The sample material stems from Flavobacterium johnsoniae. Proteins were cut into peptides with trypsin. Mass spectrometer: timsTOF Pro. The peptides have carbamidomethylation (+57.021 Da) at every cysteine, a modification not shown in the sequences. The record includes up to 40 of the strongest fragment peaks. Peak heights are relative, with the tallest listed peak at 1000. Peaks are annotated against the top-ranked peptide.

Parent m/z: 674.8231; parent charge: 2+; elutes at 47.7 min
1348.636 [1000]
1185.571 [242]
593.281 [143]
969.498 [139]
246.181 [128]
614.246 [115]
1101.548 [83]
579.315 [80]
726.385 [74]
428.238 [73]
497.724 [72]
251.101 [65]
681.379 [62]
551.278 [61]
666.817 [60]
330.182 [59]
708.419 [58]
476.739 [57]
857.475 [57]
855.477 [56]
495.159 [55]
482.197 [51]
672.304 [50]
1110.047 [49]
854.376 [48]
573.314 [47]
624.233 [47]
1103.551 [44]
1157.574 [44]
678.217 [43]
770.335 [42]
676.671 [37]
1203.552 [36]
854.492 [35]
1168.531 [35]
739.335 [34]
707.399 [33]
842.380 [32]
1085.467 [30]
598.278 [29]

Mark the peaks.
| m/z | ion |
|---|---|
| 246.181 | y2 |
| 251.101 | b2 |
| 476.739 | y8-NH3^2+ |
| 579.315 | y5 |
| 624.233 | b5-H2O |
| 707.399 | y6 |
| 770.335 | b6 |
| 969.498 | y8 |
| 1085.467 | b9-H2O |
| 1168.531 | y10-NH3 |
| 1185.571 | y10 |
| 1348.636 | precursor |

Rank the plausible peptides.
YSEDFKAFDVK
Est. probability: 99%

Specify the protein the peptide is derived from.
Predicted metalloprotease, contains C-terminal PDZ domain (SAMN05444388_105107, A0A1M5NS18), residues 77 to 87.